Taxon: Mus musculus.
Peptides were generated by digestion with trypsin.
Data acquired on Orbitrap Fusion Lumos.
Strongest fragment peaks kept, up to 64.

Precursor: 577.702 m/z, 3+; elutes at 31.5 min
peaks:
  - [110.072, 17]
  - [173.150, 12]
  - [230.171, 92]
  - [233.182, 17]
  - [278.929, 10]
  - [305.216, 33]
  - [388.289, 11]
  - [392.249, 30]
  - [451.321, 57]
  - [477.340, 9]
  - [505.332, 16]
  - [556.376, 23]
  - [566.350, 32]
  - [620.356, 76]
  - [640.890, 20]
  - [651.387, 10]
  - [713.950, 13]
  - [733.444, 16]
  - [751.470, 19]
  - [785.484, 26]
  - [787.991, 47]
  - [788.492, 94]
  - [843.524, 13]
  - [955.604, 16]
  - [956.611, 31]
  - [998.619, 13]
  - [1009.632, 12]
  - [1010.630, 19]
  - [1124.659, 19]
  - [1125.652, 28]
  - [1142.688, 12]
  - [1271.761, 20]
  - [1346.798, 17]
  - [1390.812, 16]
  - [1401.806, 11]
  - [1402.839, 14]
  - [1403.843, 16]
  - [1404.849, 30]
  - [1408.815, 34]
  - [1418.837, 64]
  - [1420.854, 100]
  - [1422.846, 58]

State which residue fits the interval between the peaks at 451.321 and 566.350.
Subtraction gives 115.029, which matches the residue mass of aspartate (D) (115.027).

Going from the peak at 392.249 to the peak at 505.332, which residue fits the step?
The residue matching the gap of 113.083 is leucine or isoleucine (L/I), residue mass 113.084.

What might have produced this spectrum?
[+304.2071]-SIDLK[+304.2071]DK[+304.2071]
Assignment confidence: 0.85
Other possibilities: [+304.2071]-SLDLK[+304.2071]DK[+304.2071], probability 0.15

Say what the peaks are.
305.216  intact tag
392.249  b1
451.321  y1
477.340  a2
505.332  b2
556.376  y4^2+
566.350  y2
620.356  b3
640.890  b6^2+
733.444  b4

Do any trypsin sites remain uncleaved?
1 missed, following K5.

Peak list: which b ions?
b1, b2, b3, b4 and b6.

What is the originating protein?
60 kDa heat shock protein, mitochondrial (Hspd1, P63038), residues 83 to 89; number of other genes with the same peptide: 1.